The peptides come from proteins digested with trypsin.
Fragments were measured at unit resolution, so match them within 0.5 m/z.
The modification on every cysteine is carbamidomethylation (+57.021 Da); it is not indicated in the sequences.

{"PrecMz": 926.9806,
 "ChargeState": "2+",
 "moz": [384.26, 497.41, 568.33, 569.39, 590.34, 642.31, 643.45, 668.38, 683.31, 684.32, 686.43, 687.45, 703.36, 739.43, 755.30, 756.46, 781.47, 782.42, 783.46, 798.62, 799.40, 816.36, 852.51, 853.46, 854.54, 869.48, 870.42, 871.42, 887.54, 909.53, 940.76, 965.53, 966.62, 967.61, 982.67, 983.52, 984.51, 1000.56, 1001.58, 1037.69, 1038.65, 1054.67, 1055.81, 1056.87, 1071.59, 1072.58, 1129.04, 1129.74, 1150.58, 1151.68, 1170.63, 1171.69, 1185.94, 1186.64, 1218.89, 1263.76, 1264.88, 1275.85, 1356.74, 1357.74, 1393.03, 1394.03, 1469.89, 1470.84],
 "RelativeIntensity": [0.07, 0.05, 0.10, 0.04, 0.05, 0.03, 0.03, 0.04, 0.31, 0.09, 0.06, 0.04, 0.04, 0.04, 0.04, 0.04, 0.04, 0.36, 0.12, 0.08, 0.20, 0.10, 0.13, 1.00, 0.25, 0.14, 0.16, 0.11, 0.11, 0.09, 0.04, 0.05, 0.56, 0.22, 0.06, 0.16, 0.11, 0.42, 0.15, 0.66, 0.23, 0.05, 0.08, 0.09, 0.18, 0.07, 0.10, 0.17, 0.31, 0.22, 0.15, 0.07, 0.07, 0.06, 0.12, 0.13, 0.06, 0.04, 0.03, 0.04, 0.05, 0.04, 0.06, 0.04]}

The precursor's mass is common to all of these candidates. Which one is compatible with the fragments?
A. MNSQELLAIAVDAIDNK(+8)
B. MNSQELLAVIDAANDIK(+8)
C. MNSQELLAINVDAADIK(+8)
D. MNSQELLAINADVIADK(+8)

Option A: MNSQELLAIAVDAIDNK(+8). The counts of b and y ions that match are 20 for A, 13 for B, 13 for C and 14 for D.

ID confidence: 99%
What each peak is: y3 = 384.26, y4 = 497.41, y5 = 568.33, y5 iso1 = 569.39, b5 = 590.34, y6 = 683.31, y6 iso1 = 684.32, b6-NH3 = 686.43, b6 = 703.36, y7 = 782.42, y7 iso1 = 783.46, b7-NH3 = 799.40, b7 = 816.36, y16-H2O(2+) = 852.51, y8 = 853.46, y8 iso1 = 854.54, b8-H2O = 869.48, b8-NH3 = 870.42, b8-NH3 iso1 = 871.42, b8 = 887.54, y9 = 966.62, y9 iso1 = 967.61, b9-NH3 = 983.52, b9-NH3 iso1 = 984.51, b9 = 1000.56, b9 iso1 = 1001.58, y10 = 1037.69, y10 iso1 = 1038.65, b10-NH3 = 1054.67, b10 = 1071.59, b10 iso1 = 1072.58, y11 = 1150.58, y11 iso1 = 1151.68, b11 = 1170.63, b11 iso1 = 1171.69, y12 = 1263.76, y12 iso1 = 1264.88, b13 = 1356.74, b14 = 1469.89, b14 iso1 = 1470.84